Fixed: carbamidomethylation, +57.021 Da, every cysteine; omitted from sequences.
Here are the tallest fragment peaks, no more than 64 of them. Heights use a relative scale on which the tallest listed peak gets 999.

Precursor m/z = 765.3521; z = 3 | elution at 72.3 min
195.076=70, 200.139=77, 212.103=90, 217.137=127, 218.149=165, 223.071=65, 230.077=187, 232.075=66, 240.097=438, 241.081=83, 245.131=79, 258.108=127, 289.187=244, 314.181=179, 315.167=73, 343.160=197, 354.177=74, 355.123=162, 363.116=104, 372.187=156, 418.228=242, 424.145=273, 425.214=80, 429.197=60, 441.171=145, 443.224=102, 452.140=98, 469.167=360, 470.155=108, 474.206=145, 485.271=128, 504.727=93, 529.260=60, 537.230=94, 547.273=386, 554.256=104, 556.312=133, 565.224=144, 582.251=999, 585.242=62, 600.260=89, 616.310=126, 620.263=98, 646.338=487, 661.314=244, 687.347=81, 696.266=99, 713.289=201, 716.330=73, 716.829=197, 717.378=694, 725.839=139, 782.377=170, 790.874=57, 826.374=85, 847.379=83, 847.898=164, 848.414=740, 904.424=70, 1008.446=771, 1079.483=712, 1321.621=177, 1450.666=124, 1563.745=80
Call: EQDNLMLEK(+114.04)ACMAVEEAAK, 0.99
Mods: a diglycine remnant of ubiquitin on K9; Formula: C93H156N26O35S3; Calculated mass: 2293.0389 Da; Error: -1.9 ppm; Share of listed intensity explained: 84%; Backbone bonds with an ion: 14 of 18; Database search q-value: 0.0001
Fragment matches:
y2	218.149
y3	289.187
y4	418.228
y5	547.273
y6	646.338
y7	717.378
y8	848.414
y9	1008.446
y9^2	504.727
y10	1079.483
y11	1321.621
y11^2	661.314
y12	1450.666
y12^2	725.839
y13	1563.745
y13^2	782.377
y14^2	847.898
b2	258.108
b5	600.260
y2-H2O	200.139
y5-H2O	529.260
y12-H2O^2	716.829
b2-H2O	240.097
b2-NH3	241.081
b3-H2O	355.123
b4-H2O	469.167
b4-NH3	470.155
b5-H2O	582.251
b6-H2O	713.289
b7-H2O	826.374
int. LM-CO	217.137
int. DN	230.077
int. AC	232.075
int. LM	245.131
int. K(+114.04)A	314.181
int. DNL	343.160
int. EK(+114.04)-H2O	354.177
int. ACM	363.116
int. EK(+114.04)	372.187
int. EK(+114.04)A-H2O	425.214
int. AVEE	429.197
int. EK(+114.04)A	443.224
int. LEK(+114.04)	485.271
int. LEK(+114.04)A	556.312
int. MLEK(+114.04)	616.310

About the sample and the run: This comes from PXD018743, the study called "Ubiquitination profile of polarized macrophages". The sample was taken from Mus musculus. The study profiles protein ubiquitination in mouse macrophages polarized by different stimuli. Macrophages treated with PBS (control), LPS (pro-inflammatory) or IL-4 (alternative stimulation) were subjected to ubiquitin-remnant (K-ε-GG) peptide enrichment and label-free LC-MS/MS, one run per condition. Sample details: material: macrophages; treatment: vehicle (PBS); extract: K-ε-GG ubiquitin remnant peptide enrichment. The proteins had been digested by trypsin. Instrument: Q Exactive, HCD.